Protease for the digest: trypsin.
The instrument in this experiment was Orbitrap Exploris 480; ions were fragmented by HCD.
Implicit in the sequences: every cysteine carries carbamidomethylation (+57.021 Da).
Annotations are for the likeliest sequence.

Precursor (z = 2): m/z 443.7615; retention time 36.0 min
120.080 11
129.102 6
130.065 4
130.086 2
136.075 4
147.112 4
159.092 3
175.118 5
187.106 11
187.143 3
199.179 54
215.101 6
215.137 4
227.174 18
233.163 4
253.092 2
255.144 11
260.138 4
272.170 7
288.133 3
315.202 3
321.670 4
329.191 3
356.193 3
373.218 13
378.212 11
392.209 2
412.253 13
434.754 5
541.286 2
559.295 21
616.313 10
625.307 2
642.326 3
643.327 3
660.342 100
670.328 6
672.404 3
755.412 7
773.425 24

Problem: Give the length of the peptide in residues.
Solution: It contains 7 residues.

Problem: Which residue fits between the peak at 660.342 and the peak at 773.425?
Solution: That is a gap of 113.083, so it matches leucine or isoleucine (L/I) (residue mass 113.084).

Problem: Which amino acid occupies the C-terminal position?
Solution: That is arginine (R).

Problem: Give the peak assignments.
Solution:
m/z 175.118: y1
m/z 272.170: y2
m/z 373.218: y3
m/z 559.295: y4
m/z 660.342: y5
m/z 773.425: y6
m/z 227.174: b2
m/z 255.144: y2-NH3
m/z 356.193: y3-NH3
m/z 541.286: y4-H2O
m/z 642.326: y5-H2O
m/z 321.670: y5-H2O 2+
m/z 755.412: y6-H2O
m/z 378.212: y6-H2O 2+
m/z 199.179: a2
m/z 434.754: precursor-H2O 2+
m/z 187.143: LT-CO internal
m/z 215.137: LT internal
m/z 260.138: TW-CO internal
m/z 288.133: TW internal
m/z 159.092: W immonium

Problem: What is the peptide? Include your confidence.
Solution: ILTWTPR
Chance of being right: 0.99
Other possibilities: none found

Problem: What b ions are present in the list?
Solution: b2.

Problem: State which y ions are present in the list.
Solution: y1, y2, y3, y4, y5 and y6.